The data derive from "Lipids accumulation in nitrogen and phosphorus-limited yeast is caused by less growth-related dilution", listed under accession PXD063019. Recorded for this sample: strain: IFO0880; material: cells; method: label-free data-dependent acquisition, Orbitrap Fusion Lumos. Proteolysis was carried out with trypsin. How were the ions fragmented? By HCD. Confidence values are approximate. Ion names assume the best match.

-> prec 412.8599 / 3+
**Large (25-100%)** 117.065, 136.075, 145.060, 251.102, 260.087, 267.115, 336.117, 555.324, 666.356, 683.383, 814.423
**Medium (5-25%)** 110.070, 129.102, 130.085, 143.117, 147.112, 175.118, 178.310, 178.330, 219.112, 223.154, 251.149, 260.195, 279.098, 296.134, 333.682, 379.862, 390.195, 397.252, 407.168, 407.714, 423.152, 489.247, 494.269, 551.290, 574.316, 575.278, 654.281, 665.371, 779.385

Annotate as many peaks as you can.
147.11: y1, 260.20: y2, 397.25: y3, 555.32: y5, 683.38: y6, 814.42: y7, 407.71: y7++, 489.25: y8++, 575.28: y10++, 145.06: b2, 260.09: b3, 423.15: b4, 129.10: y1-H2O, 130.09: y1-NH3, 665.37: y6-H2O, 666.36: y6-NH3, 333.68: y6-NH3++, 117.07: a2, 223.15: internal-HL-CO, 251.10: internal-DY-CO, 251.15: internal-HL, 279.10: internal-DY, 296.13: internal-GTH, 336.12: internal-GDY, 110.07: imm H, 136.08: imm Y

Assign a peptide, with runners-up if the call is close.
SGDYMQGTHLK - near certain, 99%